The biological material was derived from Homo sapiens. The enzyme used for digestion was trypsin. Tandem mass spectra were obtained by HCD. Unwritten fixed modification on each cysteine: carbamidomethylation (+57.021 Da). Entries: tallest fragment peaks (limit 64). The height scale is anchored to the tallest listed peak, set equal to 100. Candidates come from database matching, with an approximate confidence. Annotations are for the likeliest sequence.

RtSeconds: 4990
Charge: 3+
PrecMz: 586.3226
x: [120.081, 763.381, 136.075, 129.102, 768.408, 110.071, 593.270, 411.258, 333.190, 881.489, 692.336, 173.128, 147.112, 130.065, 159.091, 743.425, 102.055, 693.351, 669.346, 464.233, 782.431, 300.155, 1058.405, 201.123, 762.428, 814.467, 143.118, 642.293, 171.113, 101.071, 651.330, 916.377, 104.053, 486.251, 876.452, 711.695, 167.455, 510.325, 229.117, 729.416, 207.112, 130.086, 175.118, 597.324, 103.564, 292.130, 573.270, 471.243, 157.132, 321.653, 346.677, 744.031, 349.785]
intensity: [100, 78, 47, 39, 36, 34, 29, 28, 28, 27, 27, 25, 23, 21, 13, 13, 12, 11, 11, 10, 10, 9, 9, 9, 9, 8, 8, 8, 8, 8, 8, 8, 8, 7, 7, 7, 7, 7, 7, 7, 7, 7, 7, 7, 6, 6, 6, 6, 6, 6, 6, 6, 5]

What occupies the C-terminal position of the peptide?
Residue: lysine (K).

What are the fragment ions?
763.381 y6
129.102 y1-H2O
768.408 b7
593.270 y4
411.258 b4
333.190 y2
881.489 b8
692.336 y5
147.112 y1
159.091 immonium W
102.055 immonium E
669.346 int(PTLVEE)
464.233 y3
300.155 int(AVE)
104.053 immonium M
876.452 y7
510.325 b5
130.086 y1-NH3
471.243 int(LVEE)
346.677 y5(2+)

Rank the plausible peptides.
VPTLVEELIAVEMWK
Confidence: near certain, 99%

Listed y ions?
y1, y2, y3, y4, y5, y6 and y7.

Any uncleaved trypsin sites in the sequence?
Missed sites: 0.